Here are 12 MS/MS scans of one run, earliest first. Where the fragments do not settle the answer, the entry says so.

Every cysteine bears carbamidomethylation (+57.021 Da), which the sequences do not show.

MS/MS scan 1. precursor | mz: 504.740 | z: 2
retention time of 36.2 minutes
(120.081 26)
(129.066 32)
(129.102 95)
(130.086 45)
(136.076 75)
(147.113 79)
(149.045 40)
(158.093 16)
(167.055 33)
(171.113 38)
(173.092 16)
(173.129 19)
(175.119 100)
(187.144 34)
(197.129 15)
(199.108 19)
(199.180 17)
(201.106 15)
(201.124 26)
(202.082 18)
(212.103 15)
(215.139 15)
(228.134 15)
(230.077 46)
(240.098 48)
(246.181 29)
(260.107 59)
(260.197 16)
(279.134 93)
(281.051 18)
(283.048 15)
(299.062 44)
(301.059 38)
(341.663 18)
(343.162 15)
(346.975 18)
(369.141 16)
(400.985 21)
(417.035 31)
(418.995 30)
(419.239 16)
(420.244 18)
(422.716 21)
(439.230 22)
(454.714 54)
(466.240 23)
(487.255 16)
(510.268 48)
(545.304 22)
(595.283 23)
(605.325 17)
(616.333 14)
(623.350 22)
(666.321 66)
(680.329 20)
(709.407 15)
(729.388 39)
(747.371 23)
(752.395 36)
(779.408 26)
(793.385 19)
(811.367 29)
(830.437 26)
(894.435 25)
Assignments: 136.076 -> Y immonium, 158.093 -> y1-NH3, 175.119 -> y1, 202.082 -> a2, 230.077 -> b2, 343.162 -> b3, 466.240 -> y3, 595.283 -> y4, 666.321 -> y5, 779.408 -> y6, 894.435 -> y7
First choice: NDLAEYQR (99%)

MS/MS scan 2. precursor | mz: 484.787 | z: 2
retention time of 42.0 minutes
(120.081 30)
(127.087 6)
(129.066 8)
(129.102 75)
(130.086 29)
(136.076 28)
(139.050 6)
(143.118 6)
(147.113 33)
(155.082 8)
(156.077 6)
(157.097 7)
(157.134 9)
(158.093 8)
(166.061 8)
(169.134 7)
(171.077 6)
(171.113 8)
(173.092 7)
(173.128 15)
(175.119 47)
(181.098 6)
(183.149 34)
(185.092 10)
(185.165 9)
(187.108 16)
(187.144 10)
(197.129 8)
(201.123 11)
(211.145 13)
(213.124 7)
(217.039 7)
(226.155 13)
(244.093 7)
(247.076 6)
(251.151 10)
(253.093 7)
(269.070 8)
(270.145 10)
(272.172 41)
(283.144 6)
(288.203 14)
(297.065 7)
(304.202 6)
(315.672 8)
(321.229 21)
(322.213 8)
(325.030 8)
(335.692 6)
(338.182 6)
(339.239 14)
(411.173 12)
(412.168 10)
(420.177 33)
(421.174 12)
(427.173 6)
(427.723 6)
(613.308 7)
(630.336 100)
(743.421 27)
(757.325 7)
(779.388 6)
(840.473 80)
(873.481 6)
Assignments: 158.093 -> y1-NH3, 175.119 -> y1, 226.155 -> b2, 315.672 -> y5++, 321.229 -> b3-H2O, 322.213 -> b3-NH3, 339.239 -> b3, 613.308 -> y5-NH3, 630.336 -> y5, 743.421 -> y6, 840.473 -> y7
First choice: KPIPTWAR (95%)

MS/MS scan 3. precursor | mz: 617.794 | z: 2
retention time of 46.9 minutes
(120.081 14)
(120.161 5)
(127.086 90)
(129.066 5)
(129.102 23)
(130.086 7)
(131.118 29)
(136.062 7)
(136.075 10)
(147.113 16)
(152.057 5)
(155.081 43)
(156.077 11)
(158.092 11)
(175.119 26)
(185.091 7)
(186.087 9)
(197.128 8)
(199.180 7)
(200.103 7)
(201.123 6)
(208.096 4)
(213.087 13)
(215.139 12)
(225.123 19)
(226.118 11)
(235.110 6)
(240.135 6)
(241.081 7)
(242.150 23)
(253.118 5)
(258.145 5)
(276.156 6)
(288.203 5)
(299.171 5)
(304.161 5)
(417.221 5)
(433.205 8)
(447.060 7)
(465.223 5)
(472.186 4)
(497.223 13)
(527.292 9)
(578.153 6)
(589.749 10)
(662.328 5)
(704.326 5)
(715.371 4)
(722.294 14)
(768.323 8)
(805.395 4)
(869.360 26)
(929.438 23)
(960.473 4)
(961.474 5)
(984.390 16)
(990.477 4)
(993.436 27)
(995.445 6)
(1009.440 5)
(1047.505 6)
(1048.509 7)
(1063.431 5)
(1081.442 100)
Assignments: 129.102 -> y1-H2O, 130.086 -> y1-NH3, 147.113 -> y1, 225.123 -> b2-NH3, 242.150 -> b2, 258.145 -> y2-H2O, 276.156 -> y2, 465.223 -> y8-CH4SO++, 497.223 -> y8++, 704.326 -> y6-CH4SO, 768.323 -> y6, 929.438 -> y8-CH4SO, 993.436 -> y8
First choice: IQPQM[Oxidation]DMVEK (50%) or IQPQMDM[Oxidation]VEK (40%)
Too few site-determining ions to place the modification firmly.
Another precursor seems to contribute: GPPDFSSDEER/2 at m/z 618.26, with 155.081 -> b2, 175.119 -> y1, 304.161 -> y2, 433.205 -> y3, 722.294 -> y6, 869.360 -> y7, 984.390 -> y8, 1081.442 -> y9

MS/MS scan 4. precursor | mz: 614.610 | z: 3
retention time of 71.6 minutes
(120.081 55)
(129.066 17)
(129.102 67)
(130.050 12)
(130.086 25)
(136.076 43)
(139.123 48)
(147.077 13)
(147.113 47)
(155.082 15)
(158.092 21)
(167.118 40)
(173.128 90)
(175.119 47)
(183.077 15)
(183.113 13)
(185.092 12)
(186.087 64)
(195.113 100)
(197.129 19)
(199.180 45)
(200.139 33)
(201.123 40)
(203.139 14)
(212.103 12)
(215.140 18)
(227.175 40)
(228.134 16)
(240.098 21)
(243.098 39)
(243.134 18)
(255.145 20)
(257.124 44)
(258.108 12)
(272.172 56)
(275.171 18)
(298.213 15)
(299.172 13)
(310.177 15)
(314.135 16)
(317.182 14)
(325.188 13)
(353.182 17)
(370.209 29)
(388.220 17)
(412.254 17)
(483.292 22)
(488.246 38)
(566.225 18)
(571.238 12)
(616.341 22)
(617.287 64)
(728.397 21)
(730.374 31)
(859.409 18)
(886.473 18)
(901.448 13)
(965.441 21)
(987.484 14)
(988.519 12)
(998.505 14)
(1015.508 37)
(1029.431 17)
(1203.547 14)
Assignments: 158.092 -> y1-NH3, 175.119 -> y1, 243.098 -> b2, 255.145 -> y2-NH3, 272.172 -> y2, 314.135 -> b3, 488.246 -> y4, 571.238 -> int PSEQE, 617.287 -> y5, 730.374 -> y6, 859.409 -> y7, 987.484 -> y8, 1203.547 -> y10
First choice: [Acetyl]-AEANNPSEQELESEPR (99%)

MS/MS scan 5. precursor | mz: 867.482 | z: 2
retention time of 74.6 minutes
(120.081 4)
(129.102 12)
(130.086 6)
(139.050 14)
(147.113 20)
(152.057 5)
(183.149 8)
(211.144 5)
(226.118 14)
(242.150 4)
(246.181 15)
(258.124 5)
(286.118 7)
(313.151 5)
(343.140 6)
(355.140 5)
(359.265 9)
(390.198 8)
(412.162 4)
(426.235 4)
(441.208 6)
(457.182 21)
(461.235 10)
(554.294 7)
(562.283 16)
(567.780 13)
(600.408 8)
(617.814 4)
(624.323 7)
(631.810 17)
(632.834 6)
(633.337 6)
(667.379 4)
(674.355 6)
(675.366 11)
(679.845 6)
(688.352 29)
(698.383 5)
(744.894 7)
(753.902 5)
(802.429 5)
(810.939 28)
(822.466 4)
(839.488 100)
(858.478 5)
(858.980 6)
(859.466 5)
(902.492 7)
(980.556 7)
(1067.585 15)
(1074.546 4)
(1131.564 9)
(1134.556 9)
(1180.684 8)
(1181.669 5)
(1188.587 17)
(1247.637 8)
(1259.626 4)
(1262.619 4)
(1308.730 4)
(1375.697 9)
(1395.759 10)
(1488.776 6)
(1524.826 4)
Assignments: 129.102 -> y1-H2O, 130.086 -> y1-NH3, 147.113 -> y1, 183.149 -> a2, 211.144 -> b2, 226.118 -> int PQ, 242.150 -> int QL, 246.181 -> y2, 313.151 -> int PQS, 359.265 -> y3, 426.235 -> b4, 441.208 -> int PQSQ, 554.294 -> b5, 567.780 -> b10++, 600.408 -> y5, 624.323 -> b11++, 667.379 -> b6, 679.845 -> b12-NH3++, 688.352 -> b12++, 698.383 -> y12++, 744.894 -> b13++, 753.902 -> y13-NH3++, 802.429 -> y14-NH3++, 810.939 -> y14++, 858.478 -> parent-H2O++, 858.980 -> parent-H2O++ iso1, 980.556 -> y8, 1067.585 -> y9, 1134.556 -> b10, 1247.637 -> b11, 1308.730 -> y11, 1375.697 -> b12, 1395.759 -> y12, 1488.776 -> b13
First choice: LPQSQLSHQDLQLVK (99%)

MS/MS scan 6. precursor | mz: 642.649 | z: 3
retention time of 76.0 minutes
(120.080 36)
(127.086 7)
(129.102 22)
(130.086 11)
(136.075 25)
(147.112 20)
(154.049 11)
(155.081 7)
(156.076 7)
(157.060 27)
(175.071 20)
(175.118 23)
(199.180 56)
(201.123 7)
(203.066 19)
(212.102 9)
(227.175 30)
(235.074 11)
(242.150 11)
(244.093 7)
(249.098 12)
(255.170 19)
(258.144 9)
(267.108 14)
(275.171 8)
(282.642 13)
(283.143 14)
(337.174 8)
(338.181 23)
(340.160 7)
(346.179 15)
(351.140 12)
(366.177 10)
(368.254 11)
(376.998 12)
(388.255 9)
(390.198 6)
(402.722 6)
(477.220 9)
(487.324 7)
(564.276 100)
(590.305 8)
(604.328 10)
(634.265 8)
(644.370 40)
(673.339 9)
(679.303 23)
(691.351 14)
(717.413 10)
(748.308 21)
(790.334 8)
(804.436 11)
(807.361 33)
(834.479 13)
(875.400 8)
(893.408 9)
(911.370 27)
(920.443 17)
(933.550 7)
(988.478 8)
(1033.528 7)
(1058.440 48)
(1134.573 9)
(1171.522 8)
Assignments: 136.075 -> Y immonium, 175.071 -> a2, 175.118 -> y1, 203.066 -> b2, 282.642 -> y4++, 338.181 -> y2, 340.160 -> int PNQ, 477.220 -> int PNQH, 564.276 -> y4, 590.305 -> int PNQHL, 679.303 -> y5, 691.351 -> int PNQHLT, 790.334 -> y6-NH3, 807.361 -> y6, 875.400 -> b8-H2O, 893.408 -> b8, 920.443 -> y7, 988.478 -> b9-H2O, 1033.528 -> y8, 1134.573 -> y9
First choice: SDPNQHLTIIQDPEYR (99%)
Another precursor seems to contribute: ILFYNDEQDK/2 at m/z 642.81, with 147.112 -> y1, 227.175 -> b2, 390.198 -> y3, 634.265 -> y5, 748.308 -> y6, 911.370 -> y7, 1058.440 -> y8, 1171.522 -> y9

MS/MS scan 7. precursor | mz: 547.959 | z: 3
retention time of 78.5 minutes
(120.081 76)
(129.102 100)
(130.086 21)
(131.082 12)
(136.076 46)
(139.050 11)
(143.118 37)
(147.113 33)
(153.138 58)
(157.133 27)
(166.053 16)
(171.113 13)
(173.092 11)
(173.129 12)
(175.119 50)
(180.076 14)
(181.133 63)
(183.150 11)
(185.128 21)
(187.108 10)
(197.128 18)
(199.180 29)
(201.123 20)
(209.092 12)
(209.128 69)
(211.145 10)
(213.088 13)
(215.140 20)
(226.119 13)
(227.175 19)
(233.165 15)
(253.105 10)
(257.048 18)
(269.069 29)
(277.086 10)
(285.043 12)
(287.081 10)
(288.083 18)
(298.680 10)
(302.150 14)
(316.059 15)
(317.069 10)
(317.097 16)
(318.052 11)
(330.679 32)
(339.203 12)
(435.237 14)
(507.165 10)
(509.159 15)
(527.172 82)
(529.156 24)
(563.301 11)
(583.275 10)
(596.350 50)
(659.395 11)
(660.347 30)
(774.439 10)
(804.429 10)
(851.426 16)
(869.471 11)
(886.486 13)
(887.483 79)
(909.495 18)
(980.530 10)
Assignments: 143.118 -> a2, 171.113 -> b2, 175.119 -> y1, 298.680 -> y5-CH4SO++, 330.679 -> y5++, 435.237 -> y3, 563.301 -> y4, 596.350 -> y5-CH4SO, 660.347 -> y5
First choice: GLKPLQEDTPQLM[Oxidation]R (90%)

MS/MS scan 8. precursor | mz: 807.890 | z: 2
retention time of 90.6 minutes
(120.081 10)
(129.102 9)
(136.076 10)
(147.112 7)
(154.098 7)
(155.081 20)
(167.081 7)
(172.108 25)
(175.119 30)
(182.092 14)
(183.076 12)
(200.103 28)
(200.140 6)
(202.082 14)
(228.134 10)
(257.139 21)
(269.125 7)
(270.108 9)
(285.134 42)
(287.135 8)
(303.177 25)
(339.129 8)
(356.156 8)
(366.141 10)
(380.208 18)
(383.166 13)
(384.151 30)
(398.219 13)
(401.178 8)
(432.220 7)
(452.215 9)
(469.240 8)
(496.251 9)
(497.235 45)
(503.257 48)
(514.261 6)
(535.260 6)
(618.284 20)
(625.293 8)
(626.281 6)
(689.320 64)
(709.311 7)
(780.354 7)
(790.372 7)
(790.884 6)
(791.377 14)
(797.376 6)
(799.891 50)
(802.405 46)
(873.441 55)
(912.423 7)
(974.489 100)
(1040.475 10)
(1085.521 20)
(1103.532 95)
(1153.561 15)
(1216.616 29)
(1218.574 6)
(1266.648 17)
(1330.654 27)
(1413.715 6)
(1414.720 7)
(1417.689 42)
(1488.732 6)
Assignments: 120.081 -> F immonium, 136.076 -> Y immonium, 175.119 -> y1, 257.139 -> a2, 285.134 -> b2, 380.208 -> b3-H2O, 398.219 -> b3, 535.260 -> y4-CH4SO, 912.423 -> y7-CH4SO, 1040.475 -> y8-CH4SO, 1153.561 -> y9-CH4SO, 1266.648 -> y10-CH4SO, 1330.654 -> y10, 1413.715 -> y11-CH4SO, 1414.720 -> y11-CH4SO iso1
First choice: HFIIQYVDNM[Oxidation]YR (90%)

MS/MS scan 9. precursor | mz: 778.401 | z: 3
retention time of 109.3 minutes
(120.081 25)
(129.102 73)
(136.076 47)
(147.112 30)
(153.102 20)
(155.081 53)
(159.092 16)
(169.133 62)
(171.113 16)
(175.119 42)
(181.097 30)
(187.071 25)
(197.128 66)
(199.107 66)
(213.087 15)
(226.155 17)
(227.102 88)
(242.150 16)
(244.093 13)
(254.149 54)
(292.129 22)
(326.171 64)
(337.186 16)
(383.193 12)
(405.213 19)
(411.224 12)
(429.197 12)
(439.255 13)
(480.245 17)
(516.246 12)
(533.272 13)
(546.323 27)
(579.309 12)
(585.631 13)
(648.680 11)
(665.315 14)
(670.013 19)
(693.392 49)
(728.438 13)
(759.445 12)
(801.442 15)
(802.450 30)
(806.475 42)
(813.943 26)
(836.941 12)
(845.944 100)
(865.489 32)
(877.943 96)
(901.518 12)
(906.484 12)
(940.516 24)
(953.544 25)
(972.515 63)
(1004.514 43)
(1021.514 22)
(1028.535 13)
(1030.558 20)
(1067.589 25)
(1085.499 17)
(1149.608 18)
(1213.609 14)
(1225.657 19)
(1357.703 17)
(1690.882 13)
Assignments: 120.081 -> F immonium, 169.133 -> a2, 175.119 -> y1, 197.128 -> b2, 254.149 -> int PGV, 326.171 -> b3, 383.193 -> int EPGV, 405.213 -> b4-H2O, 429.197 -> int PTET, 480.245 -> b5, 579.309 -> b6, 670.013 -> y17+++, 759.445 -> y6-CH4SO, 845.944 -> y14-CH4SO++, 877.943 -> y14++, 906.484 -> y7-CH4SO, 972.515 -> y17-CH4SO++, 1004.514 -> y17++, 1021.514 -> y8-CH4SO, 1149.608 -> y9-CH4SO, 1213.609 -> y9, 1690.882 -> y14-CH4SO
First choice: VPEPGVPTETIKDM[Oxidation]M[Oxidation]FQLLR (90%)

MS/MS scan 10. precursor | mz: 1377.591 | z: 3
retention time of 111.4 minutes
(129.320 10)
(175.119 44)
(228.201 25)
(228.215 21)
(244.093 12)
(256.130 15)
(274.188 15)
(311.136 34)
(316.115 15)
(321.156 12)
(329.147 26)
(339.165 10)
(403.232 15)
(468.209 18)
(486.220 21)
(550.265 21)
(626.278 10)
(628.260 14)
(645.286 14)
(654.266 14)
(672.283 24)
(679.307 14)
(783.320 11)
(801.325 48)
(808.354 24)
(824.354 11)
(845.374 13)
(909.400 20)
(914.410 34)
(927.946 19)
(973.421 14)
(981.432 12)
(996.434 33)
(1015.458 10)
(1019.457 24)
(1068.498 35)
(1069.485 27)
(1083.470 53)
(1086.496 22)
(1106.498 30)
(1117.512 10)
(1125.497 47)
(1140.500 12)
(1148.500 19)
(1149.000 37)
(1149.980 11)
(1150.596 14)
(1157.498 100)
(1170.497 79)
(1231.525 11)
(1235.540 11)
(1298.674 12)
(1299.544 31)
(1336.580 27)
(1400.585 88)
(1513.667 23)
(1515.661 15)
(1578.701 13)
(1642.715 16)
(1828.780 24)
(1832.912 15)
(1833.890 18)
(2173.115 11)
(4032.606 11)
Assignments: 175.119 -> y1, 244.093 -> int EN, 256.130 -> int PGT, 274.188 -> y2, 311.136 -> b3-H2O, 316.115 -> int EGE, 329.147 -> b3, 403.232 -> y3, 486.220 -> int INEE, 550.265 -> y4, 626.278 -> b6-NH3, 679.307 -> y5, 808.354 -> y6, 909.400 -> y7, 973.421 -> b9, 996.434 -> y8, 1068.498 -> b10-H2O, 1069.485 -> b10-NH3, 1083.470 -> y9, 1086.496 -> b10, 1106.498 -> y10-CH4SO, 1125.497 -> y21-CH4SO++, 1148.500 -> y21-H2O++, 1149.000 -> y21-H2O++ iso1, 1157.498 -> y21++, 1170.497 -> y10, 1235.540 -> y11-CH4SO, 1299.544 -> y11, 1336.580 -> y12-CH4SO, 1400.585 -> y12, 1513.667 -> y13, 1642.715 -> y14, 1828.780 -> y16
First choice: EQAINSSENIMDINEEPGTTEGEEITESSSTEEM[Oxidation]EVR (99%)

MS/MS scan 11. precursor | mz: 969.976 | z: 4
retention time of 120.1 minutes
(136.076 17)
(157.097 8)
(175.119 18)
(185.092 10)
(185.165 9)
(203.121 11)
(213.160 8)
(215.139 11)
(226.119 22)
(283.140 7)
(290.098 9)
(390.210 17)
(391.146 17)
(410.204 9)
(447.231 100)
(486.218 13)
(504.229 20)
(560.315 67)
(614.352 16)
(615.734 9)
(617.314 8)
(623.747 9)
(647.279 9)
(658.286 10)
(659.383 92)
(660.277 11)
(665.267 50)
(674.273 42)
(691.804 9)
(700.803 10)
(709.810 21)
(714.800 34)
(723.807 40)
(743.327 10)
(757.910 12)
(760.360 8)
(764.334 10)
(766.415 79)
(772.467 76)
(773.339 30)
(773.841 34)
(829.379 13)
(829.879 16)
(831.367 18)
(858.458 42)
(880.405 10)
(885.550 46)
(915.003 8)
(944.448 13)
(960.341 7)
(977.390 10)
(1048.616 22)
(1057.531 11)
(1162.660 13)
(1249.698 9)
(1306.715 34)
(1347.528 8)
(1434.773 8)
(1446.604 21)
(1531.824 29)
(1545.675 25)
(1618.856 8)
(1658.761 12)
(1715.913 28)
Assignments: 136.076 -> Y immonium, 157.097 -> int PS-CO, 175.119 -> y1, 185.092 -> int PS, 185.165 -> int VI-CO, 203.121 -> a2, 213.160 -> int VI, 215.139 -> int IT, 226.119 -> int PQ, 283.140 -> int PQG, 290.098 -> int SSD, 390.210 -> y3, 391.146 -> int TSSD, 410.204 -> int PSPQ, 447.231 -> y4, 560.315 -> y5, 623.747 -> b11++, 647.279 -> int PQGSNY, 659.383 -> y6, 665.267 -> b12-H2O++, 674.273 -> b12++, 714.800 -> b13-H2O++, 723.807 -> b13++, 743.327 -> b6, 764.334 -> b14-H2O++, 766.415 -> y14++, 772.467 -> y7, 773.339 -> b14++, 773.841 -> b14++ iso1, 829.879 -> b15++, 858.458 -> y16++, 880.405 -> b16++, 885.550 -> y8, 915.003 -> y17++, 977.390 -> b8, 1048.616 -> y9, 1162.660 -> y10, 1249.698 -> y11, 1306.715 -> y12, 1347.528 -> b12, 1434.773 -> y13, 1446.604 -> b13, 1531.824 -> y14, 1545.675 -> b14, 1618.856 -> y15, 1658.761 -> b15, 1715.913 -> y16
First choice: VMDM[Oxidation]LHSM[Oxidation]GPDTVVITSSDLPSPQGSNYLIVLGSQR (55%) or VM[Oxidation]DMLHSM[Oxidation]GPDTVVITSSDLPSPQGSNYLIVLGSQR (35%) or VM[Oxidation]DM[Oxidation]LHSMGPDTVVITSSDLPSPQGSNYLIVLGSQR (5%)
Too few site-determining ions to place the modification firmly.

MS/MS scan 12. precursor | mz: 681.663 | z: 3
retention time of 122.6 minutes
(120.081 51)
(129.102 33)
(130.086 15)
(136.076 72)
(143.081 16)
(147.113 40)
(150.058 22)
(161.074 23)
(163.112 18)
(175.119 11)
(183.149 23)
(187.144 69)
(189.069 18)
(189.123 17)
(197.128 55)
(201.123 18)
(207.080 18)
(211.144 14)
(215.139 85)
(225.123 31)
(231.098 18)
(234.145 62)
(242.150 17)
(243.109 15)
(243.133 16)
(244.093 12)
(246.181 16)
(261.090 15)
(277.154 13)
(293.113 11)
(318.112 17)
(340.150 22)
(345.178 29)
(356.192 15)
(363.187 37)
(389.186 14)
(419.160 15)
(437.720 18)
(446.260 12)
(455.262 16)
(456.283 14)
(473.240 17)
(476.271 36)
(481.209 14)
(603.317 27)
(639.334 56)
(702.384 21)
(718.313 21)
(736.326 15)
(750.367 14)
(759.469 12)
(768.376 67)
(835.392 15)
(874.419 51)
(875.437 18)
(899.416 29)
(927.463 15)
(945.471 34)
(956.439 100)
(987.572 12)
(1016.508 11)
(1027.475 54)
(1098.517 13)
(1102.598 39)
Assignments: 129.102 -> y1-H2O, 130.086 -> y1-NH3, 136.076 -> Y immonium, 143.081 -> int AA, 147.113 -> y1, 161.074 -> int GM-CO, 187.144 -> a2, 189.069 -> int GM, 197.128 -> b2-H2O, 215.139 -> b2, 225.123 -> int LE-H2O, 234.145 -> y2, 242.150 -> int LQ, 243.133 -> int LE, 244.093 -> int GDA, 261.090 -> int ME, 277.154 -> int YL, 293.113 -> int EY, 318.112 -> int GME, 345.178 -> y3-H2O, 363.187 -> y3, 389.186 -> int LQM[Oxidation], 419.160 -> int M[Oxidation]VGD, 456.283 -> b4, 476.271 -> y4, 603.317 -> b5, 639.334 -> y5, 702.384 -> b6, 750.367 -> y6-H2O, 768.376 -> y6, 899.416 -> y7, 927.463 -> b9-H2O, 945.471 -> b9, 956.439 -> y8, 1016.508 -> b10, 1027.475 -> y9, 1098.517 -> y10
First choice: TLLQM[Oxidation]VGDAAAGMEYLESK (99%)

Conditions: Sample: Homo sapiens. The study asks how acute myeloid leukemia cells become resistant to venetoclax and gilteritinib, with RAS pathway stimulation as the suspected cause. Kinome profiling by multiplexed kinase inhibitor bead enrichment compared MOLM-14 cells with wild type or G12C-mutant NRAS, either treatment-naive or venetoclax resistant. The sample: strain: MOLM-14; material: cells; genotype: NRAS G12C; extract: multiplexed kinase inhibitor bead enrichment. The digestion used trypsin. The instrument was Q Exactive HF, and the fragmentation method was HCD.